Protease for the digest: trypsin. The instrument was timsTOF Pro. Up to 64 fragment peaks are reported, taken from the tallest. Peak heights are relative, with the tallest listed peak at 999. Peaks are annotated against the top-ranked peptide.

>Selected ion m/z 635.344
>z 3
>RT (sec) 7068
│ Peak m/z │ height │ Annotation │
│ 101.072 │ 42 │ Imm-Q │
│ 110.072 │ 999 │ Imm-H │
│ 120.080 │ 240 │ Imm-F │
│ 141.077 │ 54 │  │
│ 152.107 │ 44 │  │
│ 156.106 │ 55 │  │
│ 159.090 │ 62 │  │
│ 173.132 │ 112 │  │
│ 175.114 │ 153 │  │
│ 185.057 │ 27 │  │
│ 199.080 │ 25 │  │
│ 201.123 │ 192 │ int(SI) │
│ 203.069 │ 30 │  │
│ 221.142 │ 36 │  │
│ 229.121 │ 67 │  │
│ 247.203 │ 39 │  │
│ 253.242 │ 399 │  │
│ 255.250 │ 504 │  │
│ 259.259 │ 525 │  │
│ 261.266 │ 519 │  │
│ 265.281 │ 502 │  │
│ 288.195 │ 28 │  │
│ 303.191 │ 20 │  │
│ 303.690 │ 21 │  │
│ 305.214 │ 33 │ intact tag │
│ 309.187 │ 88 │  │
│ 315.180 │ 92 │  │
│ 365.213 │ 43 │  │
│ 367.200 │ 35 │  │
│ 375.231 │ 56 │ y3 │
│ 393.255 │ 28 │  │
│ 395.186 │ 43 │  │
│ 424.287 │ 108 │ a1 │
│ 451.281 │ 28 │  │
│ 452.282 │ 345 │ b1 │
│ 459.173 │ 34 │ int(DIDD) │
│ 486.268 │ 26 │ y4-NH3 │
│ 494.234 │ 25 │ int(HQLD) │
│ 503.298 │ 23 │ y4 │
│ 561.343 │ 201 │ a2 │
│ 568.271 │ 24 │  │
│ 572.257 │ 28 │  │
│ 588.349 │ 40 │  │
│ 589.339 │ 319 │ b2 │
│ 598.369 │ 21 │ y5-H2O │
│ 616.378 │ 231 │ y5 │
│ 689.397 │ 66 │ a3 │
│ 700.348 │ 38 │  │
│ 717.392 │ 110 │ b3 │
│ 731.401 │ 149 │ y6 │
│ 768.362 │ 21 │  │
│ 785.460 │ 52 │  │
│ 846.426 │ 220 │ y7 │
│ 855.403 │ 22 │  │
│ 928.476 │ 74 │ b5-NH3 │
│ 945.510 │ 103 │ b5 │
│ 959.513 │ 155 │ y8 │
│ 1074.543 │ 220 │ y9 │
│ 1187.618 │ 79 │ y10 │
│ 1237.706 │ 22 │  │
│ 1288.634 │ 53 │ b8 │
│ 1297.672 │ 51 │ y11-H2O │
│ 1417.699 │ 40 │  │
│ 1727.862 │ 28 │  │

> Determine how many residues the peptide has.
Its length is 13 residues.

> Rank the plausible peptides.
[+304.2071]-FHQLDIDDLQSIR
Match confidence: high, 99%

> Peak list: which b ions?
b1, b2, b3, b5 and b8.